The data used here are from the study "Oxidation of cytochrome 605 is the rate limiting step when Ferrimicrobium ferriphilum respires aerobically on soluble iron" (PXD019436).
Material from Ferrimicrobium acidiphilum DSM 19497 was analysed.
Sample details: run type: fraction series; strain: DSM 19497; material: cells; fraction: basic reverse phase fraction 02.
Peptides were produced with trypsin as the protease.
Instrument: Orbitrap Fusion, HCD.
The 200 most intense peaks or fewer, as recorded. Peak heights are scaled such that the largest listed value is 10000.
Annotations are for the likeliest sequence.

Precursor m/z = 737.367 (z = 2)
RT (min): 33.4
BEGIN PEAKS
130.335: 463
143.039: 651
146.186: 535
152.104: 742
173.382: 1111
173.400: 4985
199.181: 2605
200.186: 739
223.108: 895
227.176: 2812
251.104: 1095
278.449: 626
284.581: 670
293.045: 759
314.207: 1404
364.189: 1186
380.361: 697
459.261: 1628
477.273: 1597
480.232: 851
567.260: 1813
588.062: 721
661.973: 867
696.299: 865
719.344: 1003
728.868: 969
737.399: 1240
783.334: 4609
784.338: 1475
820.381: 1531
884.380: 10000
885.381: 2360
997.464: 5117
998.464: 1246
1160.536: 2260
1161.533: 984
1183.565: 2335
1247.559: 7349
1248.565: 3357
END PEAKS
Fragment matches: {"480.232": "y4", "567.260": "y5 +S", "696.299": "y6 +Q(+0.98)", "783.334": "y7 +S", "884.380": "y8 +T", "997.464": "y9 +L", "1160.536": "y10 +Y", "1247.559": "y11 +S", "227.176": "b2 +LI", "314.207": "b3 +S", "477.273": "b4 +Y", "820.381": "y8-CH4SO", "1183.565": "y11-CH4SO", "459.261": "b4-H2O", "199.181": "a2", "223.108": "int SY-CO", "251.104": "int SY", "364.189": "int ISY", "200.186": "a2 isotope", "784.338": "y7 isotope", "885.381": "y8 isotope", "998.464": "y9 isotope", "1161.533": "y10 isotope", "1248.565": "y11 isotope"}
Rank 1: LISYLTSQ(+0.98)SGM(+15.99)TR - near certain
Modifications: deamidation on Q8 and oxidation on M11; Elemental formula: C62H104N16O23S; Explained intensity: 79%; Protein match: Multiple sugar-binding protein (msmE, A0A0D8FU92); Position in protein: 291-303; Species: Ferrimicrobium acidiphilum; Neutral mass: 1472.719 Da; Stretches of unproven order: G10-R13